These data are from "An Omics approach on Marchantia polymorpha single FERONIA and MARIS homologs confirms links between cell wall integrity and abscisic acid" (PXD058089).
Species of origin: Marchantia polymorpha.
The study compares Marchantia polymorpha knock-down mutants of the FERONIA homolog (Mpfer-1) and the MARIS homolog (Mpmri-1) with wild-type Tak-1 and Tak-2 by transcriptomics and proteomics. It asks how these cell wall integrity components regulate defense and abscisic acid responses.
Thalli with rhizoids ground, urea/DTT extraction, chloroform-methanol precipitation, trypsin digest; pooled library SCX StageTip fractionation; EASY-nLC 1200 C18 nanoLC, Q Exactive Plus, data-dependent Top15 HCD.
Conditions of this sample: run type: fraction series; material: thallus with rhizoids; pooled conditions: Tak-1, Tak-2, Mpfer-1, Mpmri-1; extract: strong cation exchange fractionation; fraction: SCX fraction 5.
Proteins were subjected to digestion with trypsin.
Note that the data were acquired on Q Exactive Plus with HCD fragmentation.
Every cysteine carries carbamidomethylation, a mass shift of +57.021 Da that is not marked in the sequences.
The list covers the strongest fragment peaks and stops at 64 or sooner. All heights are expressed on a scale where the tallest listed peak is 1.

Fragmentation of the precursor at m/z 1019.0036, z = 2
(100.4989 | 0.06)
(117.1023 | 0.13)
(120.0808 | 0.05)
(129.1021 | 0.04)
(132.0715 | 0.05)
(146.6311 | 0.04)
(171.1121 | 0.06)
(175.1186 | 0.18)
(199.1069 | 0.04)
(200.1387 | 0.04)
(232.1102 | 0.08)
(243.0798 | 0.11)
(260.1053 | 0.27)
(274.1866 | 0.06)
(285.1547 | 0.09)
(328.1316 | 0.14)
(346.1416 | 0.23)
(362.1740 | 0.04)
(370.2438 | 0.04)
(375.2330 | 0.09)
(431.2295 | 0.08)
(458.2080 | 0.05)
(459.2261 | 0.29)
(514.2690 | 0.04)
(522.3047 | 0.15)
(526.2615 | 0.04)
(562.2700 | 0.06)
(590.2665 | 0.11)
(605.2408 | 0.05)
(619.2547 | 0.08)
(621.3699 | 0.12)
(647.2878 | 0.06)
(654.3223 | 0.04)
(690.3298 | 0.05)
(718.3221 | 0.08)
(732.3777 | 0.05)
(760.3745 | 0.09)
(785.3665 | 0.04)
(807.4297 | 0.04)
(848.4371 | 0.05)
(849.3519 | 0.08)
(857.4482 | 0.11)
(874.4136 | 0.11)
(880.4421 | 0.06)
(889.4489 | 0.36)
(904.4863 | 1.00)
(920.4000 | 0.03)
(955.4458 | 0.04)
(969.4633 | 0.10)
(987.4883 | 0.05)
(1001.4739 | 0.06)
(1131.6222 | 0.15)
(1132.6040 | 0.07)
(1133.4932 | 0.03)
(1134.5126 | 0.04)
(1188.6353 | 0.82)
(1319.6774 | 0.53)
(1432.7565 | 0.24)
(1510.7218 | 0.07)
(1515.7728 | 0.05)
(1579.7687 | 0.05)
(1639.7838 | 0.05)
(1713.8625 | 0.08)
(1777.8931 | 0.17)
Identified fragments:
175.1186: y1
274.1866: y2
375.2330: y3
522.3047: y4
621.3699: y5
807.4297: y7
904.4863: y8
1131.6222: y10
1188.6353: y11
1319.6774: y12
1432.7565: y13
1777.8931: y16
889.4489: y16++
969.4633: y17++
260.1053: b2
458.2080: b4
605.2408: b5
718.3221: b6
857.4482: y16-CH4SO++
880.4421: y16-H2O++
654.3223: b6-CH4SO
785.3665: b7-CH4SO
232.1102: a2
690.3298: a6
171.1121: GL internal
199.1069: PT internal
285.1547: GLN internal
328.1316: PTM[Oxidation]-H2O internal
346.1416: PTM[Oxidation] internal
362.1740: TM[Oxidation]L internal
459.2261: PTM[Oxidation]L internal
590.2665: PTM[Oxidation]LM internal
647.2878: PTM[Oxidation]LMG internal
120.0808: immonium F
Peptide: VCPTM[Oxidation]LMGLNPGEVFTVR (almost certain, 99%)
Modifications: oxidation on M5; Monoisotopic mass: 2035.9893 Da; Precursor mass error: +1.6 ppm; Cleavages seen: 14 of 17; Protein: carbonic anhydrase (AXG93_1865s1160, A0A176WG83); Neutral mass: 2035.993 Da